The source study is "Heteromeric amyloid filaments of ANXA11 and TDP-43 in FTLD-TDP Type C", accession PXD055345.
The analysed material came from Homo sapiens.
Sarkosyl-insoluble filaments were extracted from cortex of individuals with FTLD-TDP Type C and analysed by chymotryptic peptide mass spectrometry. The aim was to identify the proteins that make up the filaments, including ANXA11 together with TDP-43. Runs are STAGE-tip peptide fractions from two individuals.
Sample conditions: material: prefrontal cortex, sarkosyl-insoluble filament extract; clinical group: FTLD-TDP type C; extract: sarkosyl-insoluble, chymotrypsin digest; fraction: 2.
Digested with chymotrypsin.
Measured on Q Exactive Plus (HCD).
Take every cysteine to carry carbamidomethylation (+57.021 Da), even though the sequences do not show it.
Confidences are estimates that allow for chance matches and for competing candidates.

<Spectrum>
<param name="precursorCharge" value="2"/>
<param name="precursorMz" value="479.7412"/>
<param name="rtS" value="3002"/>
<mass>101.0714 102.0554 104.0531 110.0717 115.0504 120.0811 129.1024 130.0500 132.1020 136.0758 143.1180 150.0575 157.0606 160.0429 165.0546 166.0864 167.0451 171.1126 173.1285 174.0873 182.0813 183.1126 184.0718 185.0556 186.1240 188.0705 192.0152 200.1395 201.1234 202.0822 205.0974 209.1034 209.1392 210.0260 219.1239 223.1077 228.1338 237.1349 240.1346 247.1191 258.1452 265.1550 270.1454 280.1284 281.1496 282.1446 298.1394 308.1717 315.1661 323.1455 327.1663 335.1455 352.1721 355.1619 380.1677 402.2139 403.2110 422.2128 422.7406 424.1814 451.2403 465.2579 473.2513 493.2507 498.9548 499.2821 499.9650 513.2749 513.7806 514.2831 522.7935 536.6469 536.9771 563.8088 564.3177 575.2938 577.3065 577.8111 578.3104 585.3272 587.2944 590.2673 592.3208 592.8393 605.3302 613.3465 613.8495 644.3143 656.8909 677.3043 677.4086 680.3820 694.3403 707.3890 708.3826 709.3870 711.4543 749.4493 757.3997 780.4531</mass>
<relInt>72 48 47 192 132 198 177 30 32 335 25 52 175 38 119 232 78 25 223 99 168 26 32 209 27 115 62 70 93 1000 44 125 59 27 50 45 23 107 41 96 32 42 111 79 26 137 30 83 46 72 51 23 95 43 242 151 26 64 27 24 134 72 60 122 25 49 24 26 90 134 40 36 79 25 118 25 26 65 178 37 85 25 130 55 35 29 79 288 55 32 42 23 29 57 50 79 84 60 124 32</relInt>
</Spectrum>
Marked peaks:
| m/z | ion |
|---|---|
| 166.09 | y1 +F |
| 265.16 | y2 +V |
| 402.21 | y3 +H |
| 473.25 | y4 +A |
| 587.29 | y5 +N |
| 644.31 | y6 +G |
| 757.40 | y7 +L |
| 202.08 | b2 +SN |
| 315.17 | b3 +L |
| 184.07 | b2-18 |
| 185.06 | b2-17 |
| 298.14 | b3-17 |
| 355.16 | b4-17 |
| 677.30 | b7-17 |
| 174.09 | a2 |
| 308.17 | int(AHV) |
| 323.15 | int(NAH) |
| 380.17 | int(GNAH) |
| 422.21 | int(NAHV) |
| 110.07 | imm. H |
| 120.08 | imm. F |
Candidate peptides: {"SNLGNAHVF": "99%"}
PTMs: none
Theoretical neutral mass: 957.4668 Da
Mass error: +1.1 ppm
Measured neutral mass: 957.468 Da
Order taken from the database: S1-N2